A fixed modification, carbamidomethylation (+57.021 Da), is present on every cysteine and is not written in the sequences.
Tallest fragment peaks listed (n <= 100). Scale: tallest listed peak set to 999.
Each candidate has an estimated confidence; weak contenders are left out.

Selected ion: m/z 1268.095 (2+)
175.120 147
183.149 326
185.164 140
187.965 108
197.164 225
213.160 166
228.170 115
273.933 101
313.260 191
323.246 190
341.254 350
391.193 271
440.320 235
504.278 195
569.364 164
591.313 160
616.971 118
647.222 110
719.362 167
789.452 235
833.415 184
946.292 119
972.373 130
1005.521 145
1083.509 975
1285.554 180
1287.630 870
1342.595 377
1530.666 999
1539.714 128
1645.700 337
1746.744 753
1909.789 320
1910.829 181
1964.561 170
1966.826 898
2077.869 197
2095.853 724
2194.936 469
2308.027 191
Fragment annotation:
1530.666: y(14)
1083.509: y(9)
1966.826: y(18)
1746.744: y(16)
2095.853: y(19)
2194.936: y(20)
1342.595: y(12)
341.254: b(3)
1645.700: y(15)
1909.789: y(17)
391.193: y(3)
440.320: b(4)
789.452: b(7)
2077.869: y(19)-H2O
504.278: y(4)
2308.027: y(21)
313.260: a(3)
323.246: b(3)-H2O
833.415: y(7)
1285.554: y(11)
719.362: y(6)
213.160: internal VI
569.364: b(5)
591.313: y(5)
175.120: y(1)
1005.521: b(9)
185.164: internal VI-CO
1539.714: b(15)
228.170: b(2)
Leading candidate: KVIVEGYTDSTGSDSYNQSLSER [0.99]
Modifications: none
Theoretical neutral mass: 2534.1773 Da
Share of listed intensity explained: 80%
Backbone bonds with an ion: 18 of 22
Residues whose order the peaks leave open: K1-V2, S10-T11, S13-D14, S21-E22

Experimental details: The protease here was trypsin. Data were collected with HCD fragmentation on Q Exactive.